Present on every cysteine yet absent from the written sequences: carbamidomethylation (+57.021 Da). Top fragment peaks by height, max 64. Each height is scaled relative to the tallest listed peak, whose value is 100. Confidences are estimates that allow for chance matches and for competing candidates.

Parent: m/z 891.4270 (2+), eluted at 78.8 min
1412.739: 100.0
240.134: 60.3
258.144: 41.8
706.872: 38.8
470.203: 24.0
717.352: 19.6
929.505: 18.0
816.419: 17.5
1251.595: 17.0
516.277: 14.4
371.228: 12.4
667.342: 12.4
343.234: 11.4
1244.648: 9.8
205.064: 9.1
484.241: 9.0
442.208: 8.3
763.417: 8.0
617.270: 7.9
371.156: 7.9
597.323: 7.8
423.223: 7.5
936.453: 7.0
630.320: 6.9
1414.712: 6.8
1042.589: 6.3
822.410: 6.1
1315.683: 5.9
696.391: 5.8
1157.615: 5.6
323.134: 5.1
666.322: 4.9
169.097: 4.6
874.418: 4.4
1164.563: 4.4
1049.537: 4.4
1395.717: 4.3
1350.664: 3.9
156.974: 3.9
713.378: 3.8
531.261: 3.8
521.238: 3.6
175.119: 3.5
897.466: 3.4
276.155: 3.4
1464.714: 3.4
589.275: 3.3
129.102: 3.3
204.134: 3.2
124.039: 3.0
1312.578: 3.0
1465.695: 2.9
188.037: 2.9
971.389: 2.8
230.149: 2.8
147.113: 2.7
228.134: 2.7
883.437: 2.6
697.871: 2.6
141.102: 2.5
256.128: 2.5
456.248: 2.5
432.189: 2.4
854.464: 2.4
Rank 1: GM[+15.9949]LNVSDLNGVNTFER
Confidence: 90%
PTMs: oxidation on M2; Monoisotopic mass: 1780.8414 Da; Backbone bonds with an ion: 10 of 15; Source protein: dihydrouracil dehydrogenase (NAD(+)) (DW712_22425, A0A3E4I5F2); Location: 299-314; Residues whose order the peaks leave open: G1-M2, G10-V11, N12-E15
Ion assignments: 175.119 = y1; 666.322 = y5; 822.410 = y7; 936.453 = y8; 1049.537 = y9; 1164.563 = y10; 1251.595 = y11; 1350.664 = y12; 1464.714 = y13; 205.064 = b2; 432.189 = b4; 531.261 = b5
Probable co-eluting peptide: GSIIPASDIIVSNPSQGK/2 at m/z 891.98, with 147.113 = y1; 204.134 = y2; 258.144 = b3; 371.228 = b4; 516.277 = y5; 630.320 = y6; 717.352 = y7; 816.419 = y8; 854.464 = b9; 929.505 = y9; 1042.589 = y10; 1157.615 = y11; 1244.648 = y12; 1315.683 = y13; 1412.739 = y14

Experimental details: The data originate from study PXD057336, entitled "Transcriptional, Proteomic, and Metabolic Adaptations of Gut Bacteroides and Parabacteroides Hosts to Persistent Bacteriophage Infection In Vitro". The protease here was trypsin. The mass spectrometer used was Orbitrap Exploris 480, with HCD as the fragmentation method.